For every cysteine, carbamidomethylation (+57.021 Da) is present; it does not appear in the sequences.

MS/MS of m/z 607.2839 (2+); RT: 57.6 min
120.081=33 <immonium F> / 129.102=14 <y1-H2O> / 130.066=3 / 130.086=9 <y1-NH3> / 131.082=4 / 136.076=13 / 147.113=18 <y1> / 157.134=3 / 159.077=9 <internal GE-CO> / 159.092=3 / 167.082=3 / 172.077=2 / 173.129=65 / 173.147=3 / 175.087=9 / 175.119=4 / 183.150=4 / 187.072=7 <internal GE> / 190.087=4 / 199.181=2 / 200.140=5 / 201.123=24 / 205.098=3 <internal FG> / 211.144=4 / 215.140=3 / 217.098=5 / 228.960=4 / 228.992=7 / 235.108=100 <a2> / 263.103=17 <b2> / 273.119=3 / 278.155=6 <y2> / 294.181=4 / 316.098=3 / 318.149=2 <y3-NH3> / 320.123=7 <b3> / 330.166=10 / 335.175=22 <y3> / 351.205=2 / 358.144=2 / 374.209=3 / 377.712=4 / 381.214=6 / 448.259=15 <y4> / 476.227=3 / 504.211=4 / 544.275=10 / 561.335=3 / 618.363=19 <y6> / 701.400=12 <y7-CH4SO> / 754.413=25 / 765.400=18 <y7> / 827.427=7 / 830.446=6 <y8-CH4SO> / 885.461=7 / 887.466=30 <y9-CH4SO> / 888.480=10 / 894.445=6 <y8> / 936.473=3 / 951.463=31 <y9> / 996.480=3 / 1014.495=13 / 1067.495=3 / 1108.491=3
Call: DFGEM[Oxidation]GLLGMK
How sure: near certain, 99%
Mods: oxidation on M5
Molecular formula: C52H84N12O17S2
Theoretical neutral mass: 1212.5519 Da
Share of listed intensity explained: 56%
Bond coverage: 8 of 10
Order not shown by the fragments: D1-F2, G6-L7

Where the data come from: Conditions of this sample: organism: Metallosphaera javensis and Candidatus Micrarchaeota ARM-1; material: whole cells; treatment: co-culture with symbiont ARM-1. Enzyme used for proteolysis: trypsin. Spectra from Orbitrap Exploris 480, fragmentation method HCD.